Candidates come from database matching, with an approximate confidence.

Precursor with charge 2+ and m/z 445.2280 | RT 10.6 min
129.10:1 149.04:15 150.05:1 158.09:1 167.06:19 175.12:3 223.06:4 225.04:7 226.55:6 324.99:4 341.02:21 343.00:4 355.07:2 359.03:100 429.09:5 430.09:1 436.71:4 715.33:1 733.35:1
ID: RTEAQER (90%)
Modified residues: none; Calculated mass: 888.4413 Da; Mass error: +0.1 ppm; Share of listed intensity explained: 5%; Backbone bonds with an ion: 2 of 6; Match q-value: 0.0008; Protein match: Eukaryotic translation initiation factor 3 subunit F (FOMPIDRAFT_1151491, S8F2J7); Position in protein: 47-53; Order not fixed by the main ion series: T2-E6
Annotation:
129.10 1 unknown
149.04 15 unknown
150.05 1 unknown
158.09 1 y1-NH3+
167.06 19 unknown
175.12 3 y1+
223.06 4 unknown
225.04 7 unknown
226.55 6 unknown
324.99 4 unknown
341.02 21 unknown
343.00 4 unknown
355.07 2 unknown
359.03 100 unknown
429.09 5 unknown
430.09 1 unknown
436.71 4 precursor-NH3++
715.33 1 b6+
733.35 1 y6+

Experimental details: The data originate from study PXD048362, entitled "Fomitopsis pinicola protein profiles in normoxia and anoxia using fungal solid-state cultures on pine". The sample derives from Fomitopsis pinicola. Cleavage enzyme: trypsin. What were the spectra measured on? Orbitrap Exploris 480.